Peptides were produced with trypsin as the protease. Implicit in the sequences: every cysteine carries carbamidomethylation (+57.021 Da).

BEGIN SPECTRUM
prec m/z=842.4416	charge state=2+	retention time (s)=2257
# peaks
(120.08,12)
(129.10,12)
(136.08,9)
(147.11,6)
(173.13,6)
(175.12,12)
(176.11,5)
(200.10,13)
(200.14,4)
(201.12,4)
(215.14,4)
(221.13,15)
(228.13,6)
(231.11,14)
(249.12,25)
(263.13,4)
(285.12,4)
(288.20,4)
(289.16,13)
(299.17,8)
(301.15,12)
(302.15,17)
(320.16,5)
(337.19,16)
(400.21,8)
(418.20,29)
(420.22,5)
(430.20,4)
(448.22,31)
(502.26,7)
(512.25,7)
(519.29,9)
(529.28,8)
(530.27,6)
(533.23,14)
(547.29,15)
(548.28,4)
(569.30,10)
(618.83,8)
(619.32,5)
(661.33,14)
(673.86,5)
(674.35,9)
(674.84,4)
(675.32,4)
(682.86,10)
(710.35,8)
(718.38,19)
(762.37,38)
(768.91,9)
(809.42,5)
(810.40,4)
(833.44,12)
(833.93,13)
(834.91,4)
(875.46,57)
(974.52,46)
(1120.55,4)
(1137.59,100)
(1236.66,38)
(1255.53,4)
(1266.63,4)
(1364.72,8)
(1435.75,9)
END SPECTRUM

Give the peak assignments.
* 175.12 = y1+ +R
* 289.16 = y3+ +GG
* 418.20 = y4+ +E
* 533.23 = y5+ +D
* 661.33 = y6+ +K
* 762.37 = y7+ +T
* 875.46 = y8+ +L
* 974.52 = y9+ +V
* 1137.59 = y10+ +Y
* 569.30 = y10++
* 1236.66 = y11+ +V
* 618.83 = y11++
* 1364.72 = y12+ +Q
* 682.86 = y12++
* 1435.75 = y13+ +A
* 718.38 = y13++
* 768.91 = y14++ +T
* 249.12 = b2+ +FT
* 320.16 = b3+ +A
* 448.22 = b4+ +Q
* 547.29 = b5+ +V
* 710.35 = b6+ +Y
* 809.42 = b7+ +V
* 673.86 = y12-H2O++
* 674.35 = y12-NH3++
* 231.11 = b2-H2O+
* 302.15 = b3-H2O+
* 529.28 = b5-H2O+
* 221.13 = a2+
* 420.22 = a4+
* 519.29 = a5+
* 833.93 = prec-NH3++
* 200.10 = int(AQ)
* 200.14 = int(QV-CO)
* 215.14 = int(LT)
* 228.13 = int(QV)
* 299.17 = int(AQV)
* 301.15 = int(TAQ)
* 120.08 = F immonium
* 136.08 = Y immonium

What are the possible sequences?
- FTAQVYVLTKDEGGR (prob. 0.99)

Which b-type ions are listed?
b2, b3, b4, b5, b6 and b7.